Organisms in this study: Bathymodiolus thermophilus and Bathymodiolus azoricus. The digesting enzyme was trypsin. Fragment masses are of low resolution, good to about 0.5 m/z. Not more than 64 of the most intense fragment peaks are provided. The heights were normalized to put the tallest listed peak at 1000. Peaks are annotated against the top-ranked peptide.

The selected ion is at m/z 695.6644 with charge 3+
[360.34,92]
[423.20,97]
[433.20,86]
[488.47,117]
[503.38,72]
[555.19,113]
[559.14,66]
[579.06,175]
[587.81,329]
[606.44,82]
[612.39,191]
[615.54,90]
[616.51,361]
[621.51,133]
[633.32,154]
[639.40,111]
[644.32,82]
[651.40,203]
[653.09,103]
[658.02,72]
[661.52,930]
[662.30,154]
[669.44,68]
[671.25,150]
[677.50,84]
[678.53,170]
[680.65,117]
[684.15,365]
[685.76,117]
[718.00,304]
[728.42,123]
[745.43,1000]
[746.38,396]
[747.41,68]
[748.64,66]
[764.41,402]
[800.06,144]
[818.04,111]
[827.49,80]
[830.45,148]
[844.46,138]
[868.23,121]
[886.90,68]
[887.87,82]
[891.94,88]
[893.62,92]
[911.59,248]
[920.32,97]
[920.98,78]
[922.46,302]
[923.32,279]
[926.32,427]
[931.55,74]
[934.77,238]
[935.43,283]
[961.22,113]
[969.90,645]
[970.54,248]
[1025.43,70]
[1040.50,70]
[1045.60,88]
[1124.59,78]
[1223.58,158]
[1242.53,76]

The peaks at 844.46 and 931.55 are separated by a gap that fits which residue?
Gap of 87.09 observed, consistent with residue mass 87.03 for serine (S).

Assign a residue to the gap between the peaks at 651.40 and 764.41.
Gap 113.01: leucine or isoleucine (L/I), residue mass 113.08.

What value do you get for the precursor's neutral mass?
It comes to 2083.971 Da, via (m/z − 1.00728) × 3.

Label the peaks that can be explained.
360.34 -> y3; 433.20 -> b4-H2O; 488.47 -> y4; 579.06 -> y10-H2O(2+); 587.81 -> y10(2+); 612.39 -> b11-H2O(2+); 616.51 -> y5; 621.51 -> b11(2+); 633.32 -> b6-H2O; 651.40 -> b6; 661.52 -> y11(2+); 671.25 -> b12(2+); 718.00 -> y12(2+); 728.42 -> y6-NH3; 745.43 -> y6; 746.38 -> y6+i; 764.41 -> b7; 818.04 -> y14(2+); 827.49 -> y7-NH3; 844.46 -> y7; 891.94 -> y15(2+); 893.62 -> b8-H2O; 911.59 -> b8; 931.55 -> y8; 935.43 -> y16(2+); 961.22 -> b17-H2O(2+); 969.90 -> b17(2+); 1040.50 -> b9; 1045.60 -> y9

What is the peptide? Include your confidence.
SESFAELFENSVEQQNVK [99%]

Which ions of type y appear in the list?
y3, y4, y5, y6, y7, y8, y9, y10, y11, y12, y14, y15 and y16.

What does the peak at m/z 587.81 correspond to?
m/z 587.81 is assigned as y10(2+), that is, the last 10 residues (ENSVEQQNVK), charge 2+.